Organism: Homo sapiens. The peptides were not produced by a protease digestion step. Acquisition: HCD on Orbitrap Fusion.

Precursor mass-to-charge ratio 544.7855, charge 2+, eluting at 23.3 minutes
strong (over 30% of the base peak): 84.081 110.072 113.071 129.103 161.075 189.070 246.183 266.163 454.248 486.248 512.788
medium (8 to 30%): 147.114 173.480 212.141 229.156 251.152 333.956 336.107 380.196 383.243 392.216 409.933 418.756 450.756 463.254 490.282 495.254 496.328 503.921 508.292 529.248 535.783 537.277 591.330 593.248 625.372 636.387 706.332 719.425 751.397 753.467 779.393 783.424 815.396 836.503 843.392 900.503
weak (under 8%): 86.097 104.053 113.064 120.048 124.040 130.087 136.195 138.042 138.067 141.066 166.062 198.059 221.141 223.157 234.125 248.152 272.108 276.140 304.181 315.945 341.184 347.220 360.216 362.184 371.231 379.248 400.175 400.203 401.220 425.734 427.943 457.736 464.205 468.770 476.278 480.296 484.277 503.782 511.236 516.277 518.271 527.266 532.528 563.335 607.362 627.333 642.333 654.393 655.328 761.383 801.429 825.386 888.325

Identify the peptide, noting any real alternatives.
GMM(+15.99)KELHKV (almost certain, 99%)

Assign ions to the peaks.
84.081 = Imm-K-NH3, 86.097 = Imm-L/I, 104.053 = Imm-M, 110.072 = Imm-H, 161.075 = a2, 189.070 = b2, 229.156 = y2-NH3, 246.183 = y2, 272.108 = b3-CH4SO, 304.181 = y5-H2O++, 336.107 = b3, 362.184 = internal ELH-H2O, 371.231 = internal KEL, 379.248 = internal LHK, 380.196 = internal ELH, 383.243 = y3, 400.203 = b4-CH4SO, 418.756 = y7-CH4SO++, 450.756 = y7++, 464.205 = b4, 484.277 = y8-CH4SO++, 486.248 = b8++, 496.328 = y4, 508.292 = internal KELH, 512.788 = precursor-CH4SO++, 516.277 = y8++, 518.271 = internal M(+15.99)KEL, 529.248 = b5-CH4SO, 535.783 = precursor-H2O++, 593.248 = b5, 607.362 = y5-H2O, 625.372 = y5, 642.333 = b6-CH4SO, 706.332 = b6, 753.467 = y6, 779.393 = b7-CH4SO, 815.396 = a7, 825.386 = b7-H2O, 836.503 = y7-CH4SO, 843.392 = b7, 900.503 = y7

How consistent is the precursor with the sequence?
Calc. m/z 544.7832, error +4.2 ppm.